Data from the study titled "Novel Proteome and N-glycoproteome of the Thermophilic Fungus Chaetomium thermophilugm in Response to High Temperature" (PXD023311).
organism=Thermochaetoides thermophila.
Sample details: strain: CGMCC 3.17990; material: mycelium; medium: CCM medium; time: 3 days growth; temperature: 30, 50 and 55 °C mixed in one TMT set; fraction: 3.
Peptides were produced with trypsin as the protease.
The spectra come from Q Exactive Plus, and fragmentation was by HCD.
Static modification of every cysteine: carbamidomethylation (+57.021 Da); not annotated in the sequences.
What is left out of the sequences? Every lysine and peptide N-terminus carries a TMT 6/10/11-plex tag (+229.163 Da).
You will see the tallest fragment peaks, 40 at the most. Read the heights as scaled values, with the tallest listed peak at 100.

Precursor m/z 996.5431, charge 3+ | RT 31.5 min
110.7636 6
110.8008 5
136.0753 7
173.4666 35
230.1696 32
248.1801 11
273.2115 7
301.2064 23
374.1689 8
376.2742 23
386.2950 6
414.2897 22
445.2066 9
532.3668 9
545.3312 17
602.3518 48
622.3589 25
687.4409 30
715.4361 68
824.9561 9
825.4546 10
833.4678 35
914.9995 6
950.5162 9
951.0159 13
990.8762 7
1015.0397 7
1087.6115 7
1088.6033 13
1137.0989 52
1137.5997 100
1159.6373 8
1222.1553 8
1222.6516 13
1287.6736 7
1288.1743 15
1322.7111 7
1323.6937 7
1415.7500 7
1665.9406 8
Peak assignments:
376.2742,y1 +K
532.3668,y3 +GV
1087.6115,y8
622.3589,y9^2 +R
1665.9406,y13
833.4678,y13^2
914.9995,y14^2 +Y
950.5162,y15^2 +A
1015.0397,y16^2 +E
1137.0989,y18^2 +PF
1222.1553,y20^2 +GI
1287.6736,y21^2 +M
301.2064,b1 +A
414.2897,b2 +I
545.3312,b3 +M
602.3518,b4 +G
715.4361,b5 +I
1088.6033,b8 +PFE
1159.6373,b9 +A
1322.7111,b10 +Y
951.0159,b15^2
824.9561,y13-17^2
273.2115,a1
386.2950,a2
687.4409,a5
990.8762,parent-17^3
374.1689,internal PFE
445.2066,internal PFEA
136.0753,imm(Y)
230.1696,tag ion
825.4546,y13-17^2 M+1
1137.5997,y18^2 M+1
1222.6516,y20^2 M+1
1288.1743,y21^2 M+1
Shortlist:
#1 AIMGIPFEAYPPIDRPANCIGVK | very strong
Elemental formula: C131[13C]8H221N31[15N]2O35S2
Calculated mass: 2986.6178 Da
Precursor mass error: -3.5 ppm
Bonds covered: 13 of 22
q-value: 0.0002
Taxon: Chaetomium thermophilum
Neutral mass: 2986.607 Da
Residues whose order the peaks leave open: P6-F7, P11-D14, P16-I20, G21-V22